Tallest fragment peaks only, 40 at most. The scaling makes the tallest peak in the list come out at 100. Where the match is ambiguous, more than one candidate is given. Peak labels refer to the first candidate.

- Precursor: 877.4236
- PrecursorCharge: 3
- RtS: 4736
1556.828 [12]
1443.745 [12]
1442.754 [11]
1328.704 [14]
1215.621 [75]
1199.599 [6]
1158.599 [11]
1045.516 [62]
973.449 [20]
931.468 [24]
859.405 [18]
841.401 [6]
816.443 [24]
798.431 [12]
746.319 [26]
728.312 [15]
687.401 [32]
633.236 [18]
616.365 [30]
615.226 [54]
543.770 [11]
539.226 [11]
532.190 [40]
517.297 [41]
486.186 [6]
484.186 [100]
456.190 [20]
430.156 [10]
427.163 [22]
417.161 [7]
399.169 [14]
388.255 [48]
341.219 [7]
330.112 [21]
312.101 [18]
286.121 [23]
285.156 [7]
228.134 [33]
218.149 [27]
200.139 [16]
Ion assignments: 218.149: y2+ +AK, 388.255: y4+ +GL, 517.297: y5+ +E, 616.365: y6+ +V, 687.401: y7+ +A, 816.443: y8+ +E, 931.468: y9+ +D, 1045.516: y10+ +N, 1158.599: y11+ +L, 1215.621: y12+ +G, 1328.704: y13+ +L, 1442.754: y14+ +N, 330.112: b3+ +[Gln->pyro-Glu]-QSM, 427.163: b4+ +P, 484.186: b5+ +G, 615.226: b6+ +M, 200.139: y2-H2O+, 798.431: y8-H2O+, 312.101: b3-H2O+, 399.169: a4+, 456.190: a5+, 228.134: int(LN), 285.156: int(NLG), 286.121: int(MPG), 341.219: int(ILN), 417.161: int(MPGM), 430.156: int(NDEA), 532.190: int(PGMMD), 633.236: int(PGMMDT)
Ranking: {"[Gln->pyro-Glu]-QSMPGMMDTILNLGLNDEAVEGLAK": "99%"}
Elemental formula: C111H184N28O39S3
Mass error: +2.0 ppm
Share of listed intensity explained: 85%
Bond coverage: 16 of 24
Residues whose order the peaks leave open: Q1-M3, M7-L11, G22-L23, A24-K25

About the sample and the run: Digestion protease: trypsin. Setup: Q Exactive, HCD.